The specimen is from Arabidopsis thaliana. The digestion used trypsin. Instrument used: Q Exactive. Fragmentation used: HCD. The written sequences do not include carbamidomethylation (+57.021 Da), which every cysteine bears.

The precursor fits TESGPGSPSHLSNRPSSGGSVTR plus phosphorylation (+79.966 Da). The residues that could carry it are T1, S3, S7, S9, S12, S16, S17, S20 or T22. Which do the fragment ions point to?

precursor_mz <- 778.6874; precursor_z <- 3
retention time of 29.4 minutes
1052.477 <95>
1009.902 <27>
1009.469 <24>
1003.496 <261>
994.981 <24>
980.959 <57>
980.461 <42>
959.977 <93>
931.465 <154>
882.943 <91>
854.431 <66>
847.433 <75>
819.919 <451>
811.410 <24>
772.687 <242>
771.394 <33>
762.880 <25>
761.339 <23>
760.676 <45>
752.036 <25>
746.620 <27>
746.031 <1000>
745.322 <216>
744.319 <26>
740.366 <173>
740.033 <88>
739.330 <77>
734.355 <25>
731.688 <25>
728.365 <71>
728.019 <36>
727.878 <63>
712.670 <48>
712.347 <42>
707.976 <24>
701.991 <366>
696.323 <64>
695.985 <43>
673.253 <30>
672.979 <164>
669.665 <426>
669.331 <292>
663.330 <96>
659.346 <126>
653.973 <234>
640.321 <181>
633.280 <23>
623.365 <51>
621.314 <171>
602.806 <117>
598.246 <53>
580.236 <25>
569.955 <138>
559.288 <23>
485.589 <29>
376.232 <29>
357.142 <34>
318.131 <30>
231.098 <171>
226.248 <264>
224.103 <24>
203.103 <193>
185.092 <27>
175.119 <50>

Localized to S7: TESGPGS(ph)PSHLSNRPSSGGSVTR. S7 accounts for y15^2+ at 771.394 and y16^2+ at 819.919, which S9 cannot do. Compatible with b3 at 318.131 and y19^2+ at 980.461: S7. Not compatible: S3. Placement on S7 fits y12^2+ at 602.806, y13^2+ at 659.346 and y16^2+ at 819.919; placement on S12 does not.

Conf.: firm, 99%
Ion assignments: y1 = 175.12 | y9 = 847.43 | y11^2+ = 559.29 | y12^2+ = 602.81 | y13^2+ = 659.35 | y14^2+ = 727.88 | y15^2+ = 771.39 | y16^2+ = 819.92 | y19^2+ = 980.46 | y20^3+ = 672.98 | y21^2+ = 1052.48 | y21^3+ = 701.99 | b2 = 231.10 | b3 = 318.13 | b14^2+ = 744.32 | y15-NH3^2+ = 762.88 | y16-NH3^2+ = 811.41 | y17-H3PO4^2+ = 854.43 | y18-H3PO4^2+ = 882.94 | y19-H3PO4^2+ = 931.47 | y20-H3PO4^2+ = 959.98 | y21-H3PO4^2+ = 1003.50 | b4-H2O = 357.14 | b7-H3PO4 = 598.25 | b21-H3PO4^2+ = 980.96 | a2 = 203.10 | parent-H3PO4^3+ = 746.03 | parent-H2O^3+ = 772.69 | internal-PS = 185.09